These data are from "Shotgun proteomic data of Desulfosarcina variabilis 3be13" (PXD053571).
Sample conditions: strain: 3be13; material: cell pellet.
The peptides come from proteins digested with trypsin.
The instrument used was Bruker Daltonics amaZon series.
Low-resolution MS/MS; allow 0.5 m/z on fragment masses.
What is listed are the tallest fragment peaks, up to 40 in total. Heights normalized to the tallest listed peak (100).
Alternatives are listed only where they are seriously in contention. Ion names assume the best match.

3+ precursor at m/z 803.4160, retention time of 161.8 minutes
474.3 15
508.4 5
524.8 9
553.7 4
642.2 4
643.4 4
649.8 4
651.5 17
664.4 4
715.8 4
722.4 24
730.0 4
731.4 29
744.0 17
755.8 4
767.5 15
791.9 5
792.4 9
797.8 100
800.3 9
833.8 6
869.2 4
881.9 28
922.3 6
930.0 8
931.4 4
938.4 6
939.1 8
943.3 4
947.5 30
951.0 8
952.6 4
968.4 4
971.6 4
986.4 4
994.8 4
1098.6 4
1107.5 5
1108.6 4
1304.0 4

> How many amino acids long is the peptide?
It contains 22 residues.

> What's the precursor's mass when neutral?
The calculation (m/z − 1.00728) × 3 returns 2407.226 Da.

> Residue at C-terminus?
R, that is, arginine.

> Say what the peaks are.
508.4 → y3
664.4 → y5
947.5 → y8
474.3 → y8(2+)
524.8 → y9(2+)
651.5 → y12(2+)
744.0 → y14(2+)
881.9 → y16(2+)
938.4 → y17(2+)
922.3 → b8
1107.5 → b10
951.0 → b19(2+)
722.4 → b14-H2O(2+)
731.4 → b14(2+) or y20(3+)
797.8 → precursor-H2O(3+)
1108.6 → b10 M+1

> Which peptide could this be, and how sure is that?
GC[Carbamidomethyl]TTILFEGKPVGTPDAGVFWR, very strong, 99%

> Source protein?
Propionyl-CoA synthetase (DSCO28_44450, A0A5K7ZUI3, Desulfosarcina ovata), residues 301 to 322 (not unique: other genes encoding it, 1).

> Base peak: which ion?
The ion observed at m/z 797.8 is precursor-H2O(3+). It represents the whole peptide after loss of water.

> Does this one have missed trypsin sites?
No missed cleavages.